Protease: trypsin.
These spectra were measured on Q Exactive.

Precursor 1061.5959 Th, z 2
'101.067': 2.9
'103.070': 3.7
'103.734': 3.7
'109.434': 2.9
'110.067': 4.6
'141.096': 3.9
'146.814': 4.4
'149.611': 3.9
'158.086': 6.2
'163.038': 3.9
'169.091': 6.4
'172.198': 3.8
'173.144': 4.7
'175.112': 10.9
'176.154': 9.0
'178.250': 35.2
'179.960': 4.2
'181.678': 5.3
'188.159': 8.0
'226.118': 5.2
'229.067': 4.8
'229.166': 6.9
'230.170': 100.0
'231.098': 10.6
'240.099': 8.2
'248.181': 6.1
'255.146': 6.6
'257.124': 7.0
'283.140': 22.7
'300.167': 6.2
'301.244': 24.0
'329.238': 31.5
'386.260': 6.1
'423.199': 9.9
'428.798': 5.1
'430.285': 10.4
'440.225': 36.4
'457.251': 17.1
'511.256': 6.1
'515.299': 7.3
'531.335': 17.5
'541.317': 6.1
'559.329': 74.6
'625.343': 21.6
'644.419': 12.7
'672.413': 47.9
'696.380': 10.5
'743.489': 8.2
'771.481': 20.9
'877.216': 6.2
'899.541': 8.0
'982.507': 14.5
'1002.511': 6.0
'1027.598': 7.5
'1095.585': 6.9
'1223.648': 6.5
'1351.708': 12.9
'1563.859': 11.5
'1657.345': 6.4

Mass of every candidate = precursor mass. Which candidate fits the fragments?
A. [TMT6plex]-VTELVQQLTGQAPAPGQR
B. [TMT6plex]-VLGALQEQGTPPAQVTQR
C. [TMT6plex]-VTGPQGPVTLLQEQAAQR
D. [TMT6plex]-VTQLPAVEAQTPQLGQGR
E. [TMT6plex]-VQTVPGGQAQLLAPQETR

The answer is [TMT6plex]-VTELVQQLTGQAPAPGQR, option A. Matched b and y ions per candidate: 15 for A, 1 for B, 2 for C, 2 for D and 1 for E.

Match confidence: confident, 99%
Peak annotations:
ion	m/z
y4	457.251
y6 +PA	625.343
y7 +A	696.380
y10 +TGQ	982.507
y11 +L	1095.585
y12 +Q	1223.648
y13 +Q	1351.708
y15 +LV	1563.859
b1 +[TMT6plex]-V	329.238
b2 +T	430.285
b3 +E	559.329
b4 +L	672.413
b5 +V	771.481
b6 +Q	899.541
b7 +Q	1027.598
y4-NH3	440.225
b3-H2O	541.317
a1	301.244
a3	531.335
a4	644.419
a5	743.489
int APG	226.118
int TE	231.098
int QQ	257.124
int PGQ	283.140
intact tag	230.170